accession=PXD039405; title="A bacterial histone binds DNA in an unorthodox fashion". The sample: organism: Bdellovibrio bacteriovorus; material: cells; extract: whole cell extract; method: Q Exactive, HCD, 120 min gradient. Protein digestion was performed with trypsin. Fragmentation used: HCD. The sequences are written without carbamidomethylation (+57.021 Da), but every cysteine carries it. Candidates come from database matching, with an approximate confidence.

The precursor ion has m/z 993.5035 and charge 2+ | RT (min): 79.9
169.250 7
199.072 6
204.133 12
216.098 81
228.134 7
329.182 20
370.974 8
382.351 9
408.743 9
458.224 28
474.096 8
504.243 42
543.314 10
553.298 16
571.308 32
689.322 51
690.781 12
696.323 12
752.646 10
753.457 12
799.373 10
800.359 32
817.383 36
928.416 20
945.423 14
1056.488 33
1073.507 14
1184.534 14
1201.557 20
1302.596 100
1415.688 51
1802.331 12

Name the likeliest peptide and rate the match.
TNIELLTQQQQGQGGGEGK (confidence 0.90)

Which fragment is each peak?
y13 = 1302.596, b2 = 216.098, y14 = 1415.688, y8 = 689.322, y6 = 504.243, y9 = 817.383, b5 = 571.308, y9-NH3 = 800.359, b4 = 458.224, b3 = 329.182, y10-NH3 = 928.416, y12 = 1201.557, b5-H2O = 553.298, y11 = 1073.507, y12-NH3 = 1184.534, y2 = 204.133, y9-H2O = 799.373, a5 = 543.314, internal NI = 228.134, b2-NH3 = 199.072

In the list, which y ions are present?
y2, y6, y8, y9, y11, y12, y13 and y14.